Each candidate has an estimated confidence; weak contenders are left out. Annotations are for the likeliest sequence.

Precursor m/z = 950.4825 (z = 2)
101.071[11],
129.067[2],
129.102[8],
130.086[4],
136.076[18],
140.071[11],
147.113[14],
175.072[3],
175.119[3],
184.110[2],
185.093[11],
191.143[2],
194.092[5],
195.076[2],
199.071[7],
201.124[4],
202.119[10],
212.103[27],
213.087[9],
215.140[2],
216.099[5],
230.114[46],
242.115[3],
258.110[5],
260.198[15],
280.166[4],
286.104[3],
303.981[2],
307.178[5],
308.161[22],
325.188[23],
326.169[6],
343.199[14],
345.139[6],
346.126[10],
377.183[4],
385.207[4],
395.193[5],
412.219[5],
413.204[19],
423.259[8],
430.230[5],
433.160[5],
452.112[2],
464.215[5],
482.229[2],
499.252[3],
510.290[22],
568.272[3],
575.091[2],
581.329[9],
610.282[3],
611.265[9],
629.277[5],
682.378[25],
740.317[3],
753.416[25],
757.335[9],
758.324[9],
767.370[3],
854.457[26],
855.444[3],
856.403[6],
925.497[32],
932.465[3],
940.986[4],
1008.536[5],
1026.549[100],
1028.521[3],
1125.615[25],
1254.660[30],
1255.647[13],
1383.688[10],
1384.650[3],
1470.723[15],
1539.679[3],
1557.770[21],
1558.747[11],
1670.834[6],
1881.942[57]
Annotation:
  147.113 y1
  260.198 y2
  423.259 y3
  510.290 y4
  581.329 y5
  682.378 y6
  753.416 y7
  854.457 y8
  925.497 y9
  1026.549 y10
  1125.615 y11
  1254.660 y12
  1383.688 y13
  1470.723 y14
  1557.770 y15
  1670.834 y16
  230.114 b2
  343.199 b3
  430.230 b4
  129.102 y1-H2O
  130.086 y1-NH3
  1008.536 y10-H2O
  212.103 b2-H2O
  213.087 b2-NH3
  325.188 b3-H2O
  326.169 b3-NH3
  412.219 b4-H2O
  413.204 b4-NH3
  499.252 b5-H2O
  629.277 b6-NH3
  757.335 b7-H2O
  758.324 b7-NH3
  856.403 b8-H2O
  101.071 a1
  202.119 a2
  175.072 int. SS
  201.124 int. LS
  215.140 int. TL
  346.126 int. SQ[Deamidated]E
  433.160 int. SSQ[Deamidated]E
  136.076 imm. Y
Candidates, best first: {"QTLSSQ[Deamidated]EVTATATASYLK": 0.99}
Modified residues: deamidation on Q6 | Chemical formula: C81H134N20O32 | Monoisotopic mass: 1898.9473 Da | Precursor error: +1.7 ppm | From protein: Variant surface glycoprotein MITAT 1.2 (P26332) | Location: 111-128 | Organism: Trypanosoma brucei | Observed mass: 1898.950 Da

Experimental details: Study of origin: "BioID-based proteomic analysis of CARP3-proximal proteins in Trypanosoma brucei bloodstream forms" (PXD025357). The sample originates from Trypanosoma brucei. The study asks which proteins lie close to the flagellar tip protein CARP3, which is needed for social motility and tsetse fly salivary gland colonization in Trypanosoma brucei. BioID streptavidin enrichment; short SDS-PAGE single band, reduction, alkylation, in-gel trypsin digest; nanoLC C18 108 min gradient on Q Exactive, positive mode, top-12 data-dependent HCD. Sample details: material: cells; time: bloodstream form. Proteins were cut into peptides with trypsin. Tandem mass spectra were obtained on Q Exactive. Where isotope peaks gave a fragment's charge, it was converted to its singly charged m/z.